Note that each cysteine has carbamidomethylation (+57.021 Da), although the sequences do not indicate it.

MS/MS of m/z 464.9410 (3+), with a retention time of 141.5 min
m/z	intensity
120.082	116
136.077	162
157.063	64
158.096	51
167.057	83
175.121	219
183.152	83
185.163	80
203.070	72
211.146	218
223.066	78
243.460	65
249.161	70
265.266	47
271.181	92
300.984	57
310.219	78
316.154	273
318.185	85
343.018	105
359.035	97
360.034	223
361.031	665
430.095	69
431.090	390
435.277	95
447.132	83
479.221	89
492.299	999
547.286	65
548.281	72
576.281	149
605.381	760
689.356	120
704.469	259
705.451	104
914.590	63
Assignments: y(1) 175.121; y(3) 435.277; y(4) 492.299; y(5) 605.381; y(8) 914.590; b(2) 203.070; b(3) 316.154; b(4) 479.221; b(5) 576.281; b(6) 689.356; y(1)-NH3 158.096; y(2)-NH3 271.181; a(5) 548.281; internal-PL-CO 183.152; internal-PL 211.146; internal-LGF 318.185; immonium F 120.082; immonium Y 136.077
Proposed peptide: SDLYPLVLGFLR
Match confidence: confident, 99%
Competing matches: n/a
PTMs: none
Monoisotopic mass: 1391.7813 Da
Bonds covered: 9 of 11
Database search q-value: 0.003
Neutral mass: 1391.801 Da
Specificity: one end was not made by the enzyme
Order not fixed by the main ion series: S1-D2, F10-L11

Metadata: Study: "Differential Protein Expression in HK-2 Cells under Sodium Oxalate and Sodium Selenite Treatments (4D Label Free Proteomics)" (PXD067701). Origin (species): Homo sapiens. Conditions of this sample: strain: HK-2; material: cells. Digestion of the proteins employed trypsin. MS/MS on Q Exactive, fragmentation by HCD.